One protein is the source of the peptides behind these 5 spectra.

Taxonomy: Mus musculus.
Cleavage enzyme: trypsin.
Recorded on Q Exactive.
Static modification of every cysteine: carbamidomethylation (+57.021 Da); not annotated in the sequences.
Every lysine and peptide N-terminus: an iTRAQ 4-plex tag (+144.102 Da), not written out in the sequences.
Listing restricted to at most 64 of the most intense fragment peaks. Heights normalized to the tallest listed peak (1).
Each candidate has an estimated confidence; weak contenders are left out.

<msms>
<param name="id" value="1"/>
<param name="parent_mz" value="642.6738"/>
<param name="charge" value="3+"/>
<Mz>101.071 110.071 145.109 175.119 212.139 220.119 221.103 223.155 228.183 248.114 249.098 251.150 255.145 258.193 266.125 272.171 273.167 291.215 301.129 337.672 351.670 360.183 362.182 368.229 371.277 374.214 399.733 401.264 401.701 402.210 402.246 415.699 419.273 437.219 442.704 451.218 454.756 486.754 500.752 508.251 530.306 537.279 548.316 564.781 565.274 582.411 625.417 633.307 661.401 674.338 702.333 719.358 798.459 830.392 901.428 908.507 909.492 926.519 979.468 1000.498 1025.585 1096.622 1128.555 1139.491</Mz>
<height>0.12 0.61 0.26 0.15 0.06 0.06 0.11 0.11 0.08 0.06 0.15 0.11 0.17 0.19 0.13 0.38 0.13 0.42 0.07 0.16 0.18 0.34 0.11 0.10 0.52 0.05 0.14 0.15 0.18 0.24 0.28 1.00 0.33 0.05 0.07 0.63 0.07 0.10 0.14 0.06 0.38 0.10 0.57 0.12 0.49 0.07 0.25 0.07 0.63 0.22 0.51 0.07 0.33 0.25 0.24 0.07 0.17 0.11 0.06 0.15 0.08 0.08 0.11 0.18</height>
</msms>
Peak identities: y1 at 291.215, y2 at 419.273, y3 at 548.316, y4 at 661.401, y5 at 798.459, y5++ at 399.733, y6 at 926.519, y7 at 1025.585, y8 at 1096.622, b1 at 273.167, b2 at 402.210, b3 at 565.274, b4 at 702.333, b4++ at 351.670, b5 at 830.392, b5++ at 415.699, b6 at 901.428, b6++ at 451.218, b7 at 1000.498, b7++ at 500.752, b8 at 1128.555, b8++ at 564.781, b9++ at 633.307, y2-H2O at 401.264, y2-NH3 at 402.246, y3-H2O at 530.306, y6-H2O at 908.507, y6-NH3 at 909.492, y6-H2O++ at 454.756, b6-NH3++ at 442.704, a2 at 374.214, a3 at 537.279, a4 at 674.338, int HL-CO at 223.155, int HL at 251.150, int HQ at 266.125, int YH at 301.129, int QHLE at 508.251, imm(Q) at 101.071, imm(H) at 110.071, tag ion at 145.109
Hits:
  QEYHQAVQHLEQK [very strong]

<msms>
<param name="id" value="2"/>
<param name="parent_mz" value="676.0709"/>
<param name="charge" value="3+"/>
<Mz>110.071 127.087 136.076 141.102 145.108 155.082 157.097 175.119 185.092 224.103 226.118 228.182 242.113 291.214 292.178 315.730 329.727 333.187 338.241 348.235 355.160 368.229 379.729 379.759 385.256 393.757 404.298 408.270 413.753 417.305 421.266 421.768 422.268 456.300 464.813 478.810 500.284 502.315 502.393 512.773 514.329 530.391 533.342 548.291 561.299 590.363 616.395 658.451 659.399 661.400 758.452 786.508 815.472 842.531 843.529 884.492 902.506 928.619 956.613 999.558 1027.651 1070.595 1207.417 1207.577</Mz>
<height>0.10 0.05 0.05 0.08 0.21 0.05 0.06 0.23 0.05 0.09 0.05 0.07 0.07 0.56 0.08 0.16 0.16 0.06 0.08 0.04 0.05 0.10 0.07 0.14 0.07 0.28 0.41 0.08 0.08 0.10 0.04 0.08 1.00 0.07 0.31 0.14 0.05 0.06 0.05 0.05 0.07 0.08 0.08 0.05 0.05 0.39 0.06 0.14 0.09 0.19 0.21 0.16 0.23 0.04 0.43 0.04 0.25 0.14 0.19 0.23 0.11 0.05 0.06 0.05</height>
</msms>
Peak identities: y1 at 291.214, y2 at 404.298, y3 at 533.342, y4 at 590.363, y5 at 661.400, y6 at 758.452, y6++ at 379.729, y7 at 815.472, y8 at 902.506, y9 at 999.558, y9++ at 500.284, y10 at 1070.595, b1 at 417.305, b2 at 530.391, b3 at 658.451, b3++ at 329.727, b4 at 786.508, b4++ at 393.757, b5 at 843.529, b5++ at 422.268, b6 at 956.613, b6++ at 478.810, b7 at 1027.651, b7++ at 514.329, y8-H2O at 884.492, b5-NH3++ at 413.753, a2 at 502.393, a6 at 928.619, int GP-CO at 127.087, int GP at 155.082, int PS-CO at 157.097, int PS at 185.092, int PSG-H2O at 224.103, int GPA at 226.118, int PSG at 242.113, int PAGE at 355.160, tag ion at 145.108
Hits:
  KLQQGIAPSGPAGELK [very strong]

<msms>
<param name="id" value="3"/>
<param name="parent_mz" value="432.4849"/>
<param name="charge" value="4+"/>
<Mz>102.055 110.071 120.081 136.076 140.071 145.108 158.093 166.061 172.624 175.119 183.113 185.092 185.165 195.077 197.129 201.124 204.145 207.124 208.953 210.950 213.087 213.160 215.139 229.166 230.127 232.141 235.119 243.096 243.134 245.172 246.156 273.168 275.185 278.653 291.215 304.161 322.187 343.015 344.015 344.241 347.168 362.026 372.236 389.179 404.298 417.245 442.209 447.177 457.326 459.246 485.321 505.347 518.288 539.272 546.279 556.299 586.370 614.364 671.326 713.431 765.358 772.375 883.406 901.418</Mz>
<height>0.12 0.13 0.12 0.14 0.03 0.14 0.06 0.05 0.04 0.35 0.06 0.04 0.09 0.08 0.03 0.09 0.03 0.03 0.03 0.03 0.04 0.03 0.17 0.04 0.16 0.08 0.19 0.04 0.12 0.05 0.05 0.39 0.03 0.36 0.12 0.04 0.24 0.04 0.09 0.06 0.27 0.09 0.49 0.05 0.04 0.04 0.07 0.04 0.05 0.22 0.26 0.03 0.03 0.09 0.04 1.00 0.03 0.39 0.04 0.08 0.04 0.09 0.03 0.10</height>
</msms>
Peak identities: y1 at 175.119, y2 at 322.187, y3 at 459.246, y3++ at 230.127, y4 at 556.299, y4++ at 278.653, y5 at 671.326, y6 at 772.375, y7 at 901.418, b1 at 273.168, b2 at 372.236, b3 at 485.321, b4 at 614.364, b5 at 713.431, y1-NH3 at 158.093, y4-NH3 at 539.272, y7-H2O at 883.406, y7-H2O++ at 442.209, a1 at 245.172, a2 at 344.241, a3 at 457.326, a4 at 586.370, int DP-CO at 185.092, int VI-CO at 185.165, int PH-CO at 207.124, int DP at 213.087, int VI at 213.160, int IE-CO at 215.139, int PH at 235.119, int IE at 243.134, imm(E) at 102.055, imm(H) at 110.071, imm(F) at 120.081, tag ion at 145.108
Hits:
  QVIEVLETDPHFR [very strong]

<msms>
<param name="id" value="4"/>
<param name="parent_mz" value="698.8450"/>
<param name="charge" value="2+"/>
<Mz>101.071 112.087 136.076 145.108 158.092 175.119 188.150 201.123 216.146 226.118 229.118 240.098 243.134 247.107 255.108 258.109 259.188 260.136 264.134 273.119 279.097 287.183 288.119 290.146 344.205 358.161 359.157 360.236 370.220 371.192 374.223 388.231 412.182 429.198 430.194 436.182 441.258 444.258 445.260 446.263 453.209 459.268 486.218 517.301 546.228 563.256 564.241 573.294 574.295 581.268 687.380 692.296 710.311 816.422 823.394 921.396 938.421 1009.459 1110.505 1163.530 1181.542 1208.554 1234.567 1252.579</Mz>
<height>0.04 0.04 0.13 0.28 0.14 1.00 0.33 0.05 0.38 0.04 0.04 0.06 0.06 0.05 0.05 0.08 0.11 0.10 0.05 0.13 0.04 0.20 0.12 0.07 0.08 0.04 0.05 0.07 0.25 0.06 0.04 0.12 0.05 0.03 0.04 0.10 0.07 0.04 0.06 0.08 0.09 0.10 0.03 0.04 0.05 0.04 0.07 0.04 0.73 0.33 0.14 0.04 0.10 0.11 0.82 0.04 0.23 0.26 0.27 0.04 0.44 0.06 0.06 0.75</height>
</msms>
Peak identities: y1 at 175.119, y2 at 290.146, y3 at 453.209, y4 at 581.268, y5 at 710.311, y6 at 823.394, y7 at 938.421, y8 at 1009.459, y9 at 1110.505, y10 at 1181.542, b1 at 216.146, b2 at 287.183, b3 at 388.231, b4 at 459.268, b5 at 574.295, b6 at 687.380, b7 at 816.422, y1-NH3 at 158.092, y2-NH3 at 273.119, y3-NH3 at 436.182, y4-H2O at 563.256, y4-NH3 at 564.241, y5-H2O at 692.296, y7-NH3 at 921.396, y10-H2O at 1163.530, b3-H2O at 370.220, b4-H2O at 441.258, a1 at 188.150, a2 at 259.188, a3 at 360.236, int DL-CO at 201.123, int DL at 229.118, int EQ-H2O at 240.098, int LE at 243.134, int EQ at 258.109, int YD at 279.097, int TAD at 288.119, int DLE at 358.161, int ATAD at 359.157, int LEQ at 371.192, int ADLE at 429.198, int DLEQ at 486.218, imm(Q) at 101.071, imm(R-NH3) at 112.087, imm(Y) at 136.076, tag ion at 145.108
Hits:
  AATADLEQYDR [very strong]

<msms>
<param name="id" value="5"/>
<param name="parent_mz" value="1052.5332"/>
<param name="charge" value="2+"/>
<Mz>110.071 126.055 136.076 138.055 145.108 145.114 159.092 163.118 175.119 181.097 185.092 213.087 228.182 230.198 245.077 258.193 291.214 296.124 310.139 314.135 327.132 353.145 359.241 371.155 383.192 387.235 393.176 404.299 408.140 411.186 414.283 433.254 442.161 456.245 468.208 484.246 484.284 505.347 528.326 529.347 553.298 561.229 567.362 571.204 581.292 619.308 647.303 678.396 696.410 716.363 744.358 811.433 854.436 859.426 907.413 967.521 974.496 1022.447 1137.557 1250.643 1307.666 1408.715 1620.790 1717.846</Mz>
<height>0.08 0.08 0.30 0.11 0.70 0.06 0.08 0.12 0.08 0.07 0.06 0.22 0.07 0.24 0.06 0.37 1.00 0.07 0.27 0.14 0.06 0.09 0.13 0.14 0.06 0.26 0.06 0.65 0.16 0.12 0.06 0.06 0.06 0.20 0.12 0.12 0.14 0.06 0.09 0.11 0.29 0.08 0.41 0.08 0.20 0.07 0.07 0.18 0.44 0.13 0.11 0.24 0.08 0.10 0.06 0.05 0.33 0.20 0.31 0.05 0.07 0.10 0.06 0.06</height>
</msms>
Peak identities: y1 at 291.214, y2 at 404.299, y3 at 567.362, y4 at 696.410, y5 at 811.433, y6 at 974.496, y7 at 1137.557, y8 at 1250.643, y9 at 1307.666, y10 at 1408.715, y12 at 1620.790, y13 at 1717.846, y13++ at 859.426, b1 at 258.193, b2 at 387.235, b3 at 484.284, b7 at 854.436, b8 at 967.521, y4-H2O at 678.396, a1 at 230.198, a2 at 359.241, int PD-CO at 185.092, int PD at 213.087, int DE at 245.077, int PDT-H2O at 296.124, int PPD at 310.139, int PDT at 314.135, int YY at 327.132, int PDTG at 371.155, int YDE at 408.140, int PPDT at 411.186, int YYD at 442.161, int PPDTG at 468.208, int YYDE at 571.204, int PPDTGL at 581.292, int PDTGLY at 647.303, imm(Y) at 136.076, tag ion at 145.108
Hits:
  IEPPDTGLYYDEYLK [strong]

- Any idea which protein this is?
  Nucleobindin-2 (Nucb2, P81117).

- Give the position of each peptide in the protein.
  IEPPDTGLYYDEYLK (45-59), QVIEVLETDPHFR (60-72), AATADLEQYDR (161-171), QEYHQAVQHLEQK (387-399), KLQQGIAPSGPAGELK (400-415).

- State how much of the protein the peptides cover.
  The sequence coverage is 68 of 420 residues, equal to 16%.